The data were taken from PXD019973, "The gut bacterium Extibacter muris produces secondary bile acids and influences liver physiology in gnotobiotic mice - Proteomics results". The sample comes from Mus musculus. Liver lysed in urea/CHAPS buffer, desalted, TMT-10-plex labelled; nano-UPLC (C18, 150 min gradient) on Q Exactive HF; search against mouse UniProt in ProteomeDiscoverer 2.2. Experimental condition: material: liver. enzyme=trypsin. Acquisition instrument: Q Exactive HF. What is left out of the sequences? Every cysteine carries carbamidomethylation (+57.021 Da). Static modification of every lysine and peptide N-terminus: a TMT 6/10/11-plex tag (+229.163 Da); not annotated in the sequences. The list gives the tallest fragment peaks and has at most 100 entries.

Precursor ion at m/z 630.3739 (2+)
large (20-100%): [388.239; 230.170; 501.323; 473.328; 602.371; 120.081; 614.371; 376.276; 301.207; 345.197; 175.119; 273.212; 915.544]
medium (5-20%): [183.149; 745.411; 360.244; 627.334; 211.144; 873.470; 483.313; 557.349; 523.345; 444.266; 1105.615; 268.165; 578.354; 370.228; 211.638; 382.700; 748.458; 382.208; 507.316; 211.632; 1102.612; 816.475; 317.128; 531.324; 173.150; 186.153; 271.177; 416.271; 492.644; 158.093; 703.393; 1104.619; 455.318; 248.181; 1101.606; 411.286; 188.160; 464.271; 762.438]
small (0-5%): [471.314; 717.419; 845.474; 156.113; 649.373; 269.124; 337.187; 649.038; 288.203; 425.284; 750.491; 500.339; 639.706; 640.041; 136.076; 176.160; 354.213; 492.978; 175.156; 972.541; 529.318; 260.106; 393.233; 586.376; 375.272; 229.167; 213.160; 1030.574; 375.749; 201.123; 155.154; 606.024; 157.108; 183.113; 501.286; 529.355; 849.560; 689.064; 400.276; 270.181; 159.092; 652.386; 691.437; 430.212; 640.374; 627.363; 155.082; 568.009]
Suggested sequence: DVLGMQVLR
Match probability: 99%
Calculated monoisotopic mass: 1258.7270 Da; Precursor error: +4.9 ppm; Intensity explained: 28%; Bond coverage: 8 of 8; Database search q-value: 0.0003; Protein: Glyoxalase domain-containing protein 4 (Glod4, Q9CPV4); Position in protein: 25-33; Measured neutral mass: 1258.733 Da
Identified fragments: [(157.108, "y1-H2O"), (158.093, "y1-NH3"), (175.119, "y1"), (230.170, "tag ion"), (271.177, "y2-NH3"), (288.203, "y2"), (345.197, "b1"), (416.271, "a2"), (444.266, "b2"), (529.355, "a3"), (557.349, "b3"), (586.376, "a4"), (614.371, "b4"), (703.393, "y6"), (717.419, "a5"), (745.411, "b5"), (816.475, "y7"), (845.474, "a6"), (873.470, "b6"), (915.544, "y8"), (972.541, "b7")]